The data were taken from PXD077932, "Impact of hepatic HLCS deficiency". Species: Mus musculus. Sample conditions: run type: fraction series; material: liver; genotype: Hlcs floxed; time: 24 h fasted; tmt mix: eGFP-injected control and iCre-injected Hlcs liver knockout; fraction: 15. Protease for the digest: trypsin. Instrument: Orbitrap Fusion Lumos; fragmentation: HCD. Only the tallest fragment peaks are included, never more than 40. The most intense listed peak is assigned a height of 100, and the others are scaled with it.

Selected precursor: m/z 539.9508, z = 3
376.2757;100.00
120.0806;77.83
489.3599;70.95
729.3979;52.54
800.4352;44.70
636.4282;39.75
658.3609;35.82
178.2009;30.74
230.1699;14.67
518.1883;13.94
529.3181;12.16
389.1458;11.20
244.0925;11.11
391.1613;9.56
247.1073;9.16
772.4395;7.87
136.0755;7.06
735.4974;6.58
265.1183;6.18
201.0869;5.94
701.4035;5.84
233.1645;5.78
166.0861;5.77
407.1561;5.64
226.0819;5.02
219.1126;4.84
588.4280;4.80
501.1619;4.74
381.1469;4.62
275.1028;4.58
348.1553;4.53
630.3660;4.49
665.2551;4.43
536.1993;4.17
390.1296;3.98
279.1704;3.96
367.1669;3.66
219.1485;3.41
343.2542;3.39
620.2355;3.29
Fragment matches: {"376.2757": "y1", "489.3599": "y2", "636.4282": "y3", "735.4974": "y4", "407.1561": "b3", "536.1993": "b4", "275.1028": "b2-H2O", "389.1458": "b3-H2O", "390.1296": "b3-NH3", "518.1883": "b4-H2O", "665.2551": "b5-H2O", "265.1183": "a2", "201.0869": "internal-AE", "219.1126": "internal-FA", "226.0819": "internal-NE-H2O", "244.0925": "internal-NE", "348.1553": "internal-EFA", "391.1613": "internal-NEF", "120.0806": "F immonium", "136.0755": "Y immonium", "230.1699": "tag ion"}
Rank 1: EYNEFAEVFLK(+229.16)
Posterior probability: 99%
Chemical formula: C74[13C]4H113N14[15N]O22
Calculated monoisotopic mass: 1616.8289 Da
Precursor mass error: +1.0 ppm
Intensity explained: 63%
Backbone bonds with an ion: 6 of 10
Source protein: Importin-7 (Ipo7, Q9EPL8)